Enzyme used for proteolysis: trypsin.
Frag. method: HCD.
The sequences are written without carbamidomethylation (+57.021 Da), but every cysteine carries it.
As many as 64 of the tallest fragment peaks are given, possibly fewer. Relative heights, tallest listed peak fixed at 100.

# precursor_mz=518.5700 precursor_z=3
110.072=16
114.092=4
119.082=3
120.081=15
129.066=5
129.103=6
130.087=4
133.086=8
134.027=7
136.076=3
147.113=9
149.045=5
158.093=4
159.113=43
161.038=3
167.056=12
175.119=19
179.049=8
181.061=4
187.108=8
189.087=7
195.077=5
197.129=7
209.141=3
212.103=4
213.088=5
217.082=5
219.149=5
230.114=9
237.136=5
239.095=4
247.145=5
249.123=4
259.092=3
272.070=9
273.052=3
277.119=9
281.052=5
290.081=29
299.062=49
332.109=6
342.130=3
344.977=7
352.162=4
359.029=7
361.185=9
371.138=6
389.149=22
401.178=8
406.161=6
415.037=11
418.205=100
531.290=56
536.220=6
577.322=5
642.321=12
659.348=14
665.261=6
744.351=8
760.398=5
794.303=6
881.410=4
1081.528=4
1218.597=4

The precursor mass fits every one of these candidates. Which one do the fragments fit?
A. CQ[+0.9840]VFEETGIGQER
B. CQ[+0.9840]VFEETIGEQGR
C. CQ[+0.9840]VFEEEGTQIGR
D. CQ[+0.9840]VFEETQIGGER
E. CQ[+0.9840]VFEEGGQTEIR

D fits best. b and y ion matches: 8 for A, 8 for B, 7 for C, 11 for D and 7 for E.

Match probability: 99%
Fragment matches: 418.205 is y4; 531.290 is y5; 290.081 is b2; 389.149 is b3; 175.119 is y1; 120.081 is F immonium; 659.348 is y6; 642.321 is y6-NH3; 272.070 is b2-H2O; 277.119 is internal-FE; 361.185 is y3; 230.114 is internal-TQ; 401.178 is y4-NH3; 665.261 is b5; 536.220 is b4; 794.303 is b6; 371.138 is b3-H2O; 406.161 is internal-FEE; 760.398 is y7; 247.145 is internal-VF; 219.149 is internal-VF-CO; 212.103 is internal-TQ-H2O; 158.093 is y1-NH3; 249.123 is internal-FE-CO; 259.092 is internal-EE; 273.052 is b2-NH3